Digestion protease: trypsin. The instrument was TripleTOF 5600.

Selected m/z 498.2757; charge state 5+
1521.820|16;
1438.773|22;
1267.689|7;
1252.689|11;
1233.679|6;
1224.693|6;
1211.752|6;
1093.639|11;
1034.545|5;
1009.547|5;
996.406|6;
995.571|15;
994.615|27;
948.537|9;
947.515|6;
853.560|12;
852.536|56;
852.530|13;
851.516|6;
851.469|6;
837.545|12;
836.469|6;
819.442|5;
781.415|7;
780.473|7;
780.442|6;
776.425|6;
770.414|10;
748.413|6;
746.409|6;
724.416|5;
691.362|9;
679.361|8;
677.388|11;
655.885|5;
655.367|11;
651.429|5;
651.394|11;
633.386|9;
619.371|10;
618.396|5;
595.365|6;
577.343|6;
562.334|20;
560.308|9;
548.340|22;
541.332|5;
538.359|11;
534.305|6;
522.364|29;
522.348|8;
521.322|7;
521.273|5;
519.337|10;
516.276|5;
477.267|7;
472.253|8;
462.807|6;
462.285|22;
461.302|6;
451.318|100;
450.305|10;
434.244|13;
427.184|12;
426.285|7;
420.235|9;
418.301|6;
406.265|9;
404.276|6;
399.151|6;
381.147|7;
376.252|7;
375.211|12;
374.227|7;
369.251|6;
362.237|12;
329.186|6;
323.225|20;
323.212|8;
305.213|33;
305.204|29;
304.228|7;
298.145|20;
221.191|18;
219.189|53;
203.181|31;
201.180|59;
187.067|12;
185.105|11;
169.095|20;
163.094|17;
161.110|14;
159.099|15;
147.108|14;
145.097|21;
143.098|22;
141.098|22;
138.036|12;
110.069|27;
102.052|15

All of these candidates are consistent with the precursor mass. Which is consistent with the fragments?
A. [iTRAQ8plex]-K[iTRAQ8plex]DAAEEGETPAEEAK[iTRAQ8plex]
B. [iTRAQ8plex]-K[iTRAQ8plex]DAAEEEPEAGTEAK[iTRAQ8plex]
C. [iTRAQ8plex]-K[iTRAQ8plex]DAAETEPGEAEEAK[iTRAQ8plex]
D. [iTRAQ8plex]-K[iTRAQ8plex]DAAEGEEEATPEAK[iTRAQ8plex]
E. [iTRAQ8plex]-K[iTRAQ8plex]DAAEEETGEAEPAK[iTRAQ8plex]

Answer: A
b and y ion matches: 14 for A, 10 for B, 11 for C, 9 for D and 10 for E.

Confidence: 99%
Fragment annotation: whole tag 305.213; PAEE internal 427.184; y1 451.318; b3(2+) 462.285; y2 522.348; b5(2+) 562.334; y3-18 633.386; y3 651.394; b7(2+) 655.367; b9(2+) 770.414; y4 780.442; y5 851.469; b2 852.536; y6 948.537; b4 994.615; b6 1252.689; b8 1438.773; b9-18 1521.820